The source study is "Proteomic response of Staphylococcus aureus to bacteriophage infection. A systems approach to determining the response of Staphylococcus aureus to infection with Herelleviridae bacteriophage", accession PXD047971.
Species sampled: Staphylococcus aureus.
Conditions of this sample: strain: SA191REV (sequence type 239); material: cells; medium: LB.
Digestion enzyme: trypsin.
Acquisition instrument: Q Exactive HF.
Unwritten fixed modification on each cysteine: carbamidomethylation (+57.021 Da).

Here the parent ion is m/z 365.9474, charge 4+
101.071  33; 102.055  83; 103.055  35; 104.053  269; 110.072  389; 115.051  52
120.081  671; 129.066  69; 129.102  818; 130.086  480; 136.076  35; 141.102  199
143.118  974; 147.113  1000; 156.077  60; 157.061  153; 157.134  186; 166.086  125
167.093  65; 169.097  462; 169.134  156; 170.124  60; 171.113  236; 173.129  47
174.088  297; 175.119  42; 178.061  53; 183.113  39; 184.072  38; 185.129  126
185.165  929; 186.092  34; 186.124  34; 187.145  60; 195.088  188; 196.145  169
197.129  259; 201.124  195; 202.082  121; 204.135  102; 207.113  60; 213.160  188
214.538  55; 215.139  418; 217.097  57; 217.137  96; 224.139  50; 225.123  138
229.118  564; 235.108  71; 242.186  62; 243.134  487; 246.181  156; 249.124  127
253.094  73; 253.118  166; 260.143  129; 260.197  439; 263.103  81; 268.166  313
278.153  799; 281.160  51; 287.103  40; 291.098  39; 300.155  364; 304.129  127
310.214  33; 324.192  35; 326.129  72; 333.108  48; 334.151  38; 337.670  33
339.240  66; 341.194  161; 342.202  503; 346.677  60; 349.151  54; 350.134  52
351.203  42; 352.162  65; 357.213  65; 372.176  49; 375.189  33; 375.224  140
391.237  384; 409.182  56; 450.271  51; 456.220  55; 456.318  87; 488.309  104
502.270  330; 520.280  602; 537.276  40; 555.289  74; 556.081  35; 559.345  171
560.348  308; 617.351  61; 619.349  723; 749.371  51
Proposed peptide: PAVVTIMGHVDHGK
Probability correct: 99%
Mods: none; Mass error: -0.1 ppm; Intensity explained: 24%; Cleavages seen: 9 of 13; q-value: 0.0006; Protein: Translation initiation factor IF-2 (infB, P65133); Protein positions: 209-222; Organism: Staphylococcus aureus; Order not shown by the fragments: P1-A2, V4-M7
Interpreted peaks:
imm M: 104.053
imm H: 110.072
y_1-H2O: 129.102
y_1-NH3: 130.086
a_2: 141.102
y_1: 147.113
b_2: 169.097
y_2-H2O: 186.124
y_2: 204.135
b_3: 268.166
y_6-H2O(2+): 337.670
y_3: 341.194
y_6(2+): 346.677
y_7(2+): 375.189
b_5-H2O: 450.271
y_4: 456.220
y_5-H2O: 537.276
y_5: 555.289
y_7: 749.371